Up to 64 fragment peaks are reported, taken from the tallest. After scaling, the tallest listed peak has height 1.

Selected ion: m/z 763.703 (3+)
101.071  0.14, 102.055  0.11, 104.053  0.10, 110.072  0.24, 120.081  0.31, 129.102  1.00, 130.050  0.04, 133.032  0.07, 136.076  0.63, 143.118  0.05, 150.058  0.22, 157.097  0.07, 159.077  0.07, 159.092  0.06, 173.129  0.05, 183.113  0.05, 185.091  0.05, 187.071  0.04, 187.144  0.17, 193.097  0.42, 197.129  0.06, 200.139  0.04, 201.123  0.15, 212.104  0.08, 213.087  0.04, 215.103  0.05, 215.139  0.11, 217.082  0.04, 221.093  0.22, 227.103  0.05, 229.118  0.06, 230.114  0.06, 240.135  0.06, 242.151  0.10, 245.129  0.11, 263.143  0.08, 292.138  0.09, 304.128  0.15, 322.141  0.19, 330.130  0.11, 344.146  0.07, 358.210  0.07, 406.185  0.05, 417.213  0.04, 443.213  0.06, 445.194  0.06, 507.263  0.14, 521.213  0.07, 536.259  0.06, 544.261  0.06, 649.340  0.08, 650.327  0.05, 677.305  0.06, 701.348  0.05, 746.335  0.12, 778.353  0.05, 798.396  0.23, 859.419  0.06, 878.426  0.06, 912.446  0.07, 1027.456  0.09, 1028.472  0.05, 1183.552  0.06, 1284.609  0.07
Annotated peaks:
| m/z | ion |
|---|---|
| 150.058 | y1 |
| 263.143 | y2 |
| 507.263 | y4 |
| 701.348 | y6 |
| 798.396 | y7 |
| 912.446 | y8 |
| 1027.456 | y9 |
| 1183.552 | y11 |
| 1284.609 | y12 |
| 221.093 | b2 |
| 322.141 | b3 |
| 304.128 | b3-H2O |
| 417.213 | b4-H2O |
| 746.335 | b7-H2O |
| 859.419 | b8-H2O |
| 193.097 | a2 |
| 129.102 | int. GV-CO |
| 157.097 | int. GV |
| 159.077 | int. TG |
| 187.144 | int. TL-CO |
| 197.129 | int. TL-H2O |
| 201.123 | int. LD-CO |
| 212.104 | int. NP |
| 215.103 | int. DV |
| 215.139 | int. TL |
| 229.118 | int. LD |
| 230.114 | int. QT |
| 242.151 | int. IQ |
| 245.129 | int. PF |
| 292.138 | int. PGH |
| 330.130 | int. DDV |
| 344.146 | int. LDD |
| 358.210 | int. PFI |
| 406.185 | int. NPGH |
| 443.213 | int. LDDV |
| 445.194 | int. TLDD |
| 536.259 | int. PGHPF |
| 101.071 | immonium Q |
| 104.053 | immonium M |
| 110.072 | immonium H |
| 120.081 | immonium F |
| 136.076 | immonium Y |
First choice: GYTLDDVIQTGVDNPGHPFIM
Confidence: 99%
Could also be: none
Theoretical neutral mass: 2288.0783 Da
Cleavages seen: 11 of 20
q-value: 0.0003
Protein match: creatine kinase (C7ASM1)
Position in protein: 50-70
Residues the ladder does not order: G1-Y2, L4-Q9, G11-V12, G16-H17, P18-F19

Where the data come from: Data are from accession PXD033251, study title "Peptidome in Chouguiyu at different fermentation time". organism=Siniperca chuatsi. The analysis was done without digesting the sample with a protease. These are HCD spectra acquired on Q Exactive HF.